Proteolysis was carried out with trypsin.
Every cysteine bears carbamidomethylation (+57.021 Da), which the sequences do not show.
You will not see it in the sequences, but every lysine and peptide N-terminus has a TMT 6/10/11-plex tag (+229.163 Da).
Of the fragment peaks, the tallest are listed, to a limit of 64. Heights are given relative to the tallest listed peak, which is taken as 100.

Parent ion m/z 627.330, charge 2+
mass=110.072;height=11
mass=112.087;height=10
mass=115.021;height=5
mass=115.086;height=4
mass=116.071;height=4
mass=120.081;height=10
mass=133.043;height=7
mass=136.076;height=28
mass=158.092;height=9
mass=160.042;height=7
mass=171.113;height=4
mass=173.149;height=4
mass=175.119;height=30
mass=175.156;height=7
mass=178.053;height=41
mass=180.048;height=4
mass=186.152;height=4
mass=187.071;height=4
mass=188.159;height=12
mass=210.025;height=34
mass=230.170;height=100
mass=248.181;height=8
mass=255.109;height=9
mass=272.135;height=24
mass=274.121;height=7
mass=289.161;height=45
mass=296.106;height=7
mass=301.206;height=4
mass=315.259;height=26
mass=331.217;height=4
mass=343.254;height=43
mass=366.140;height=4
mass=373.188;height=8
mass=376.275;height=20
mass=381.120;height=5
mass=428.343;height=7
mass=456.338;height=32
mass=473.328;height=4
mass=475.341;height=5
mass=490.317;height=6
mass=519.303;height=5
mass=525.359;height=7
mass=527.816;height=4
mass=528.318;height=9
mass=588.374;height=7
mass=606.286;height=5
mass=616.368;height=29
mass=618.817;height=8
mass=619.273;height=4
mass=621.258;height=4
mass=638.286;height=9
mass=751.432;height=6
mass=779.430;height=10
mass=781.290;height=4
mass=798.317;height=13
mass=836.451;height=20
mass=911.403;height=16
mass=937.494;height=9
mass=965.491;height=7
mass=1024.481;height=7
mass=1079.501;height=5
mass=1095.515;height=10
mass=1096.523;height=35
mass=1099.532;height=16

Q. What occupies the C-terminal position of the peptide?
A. Residue: arginine (R).

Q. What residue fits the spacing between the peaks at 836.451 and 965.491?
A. Difference 129.040, in line with glutamate (E) (residue mass 129.043).

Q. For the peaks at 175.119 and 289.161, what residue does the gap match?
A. Gap: 114.042 | Match: asparagine (N) | Residue mass: 114.043

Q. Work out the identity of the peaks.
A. 175.119 is y1; 289.161 is y2; 638.286 is y5; 798.317 is y6; 911.403 is y7; 343.254 is b1; 456.338 is b2; 616.368 is b3; 779.430 is b4; 836.451 is b5; 965.491 is b6; 158.092 is y1-17; 272.135 is y2-17; 621.258 is y5-17; 781.290 is y6-17; 315.259 is a1; 428.343 is a2; 588.374 is a3; 751.432 is a4; 937.494 is a6; 618.817 is parent-17(2+); 187.071 is int. GE; 274.121 is int. IC; 381.120 is int. CYG; 112.087 is imm(R-17); 133.043 is imm(C(cam)); 136.076 is imm(Y); 230.170 is whole tag

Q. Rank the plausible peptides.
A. LICYGENR 0.99

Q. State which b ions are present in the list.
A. b1, b2, b3, b4, b5 and b6.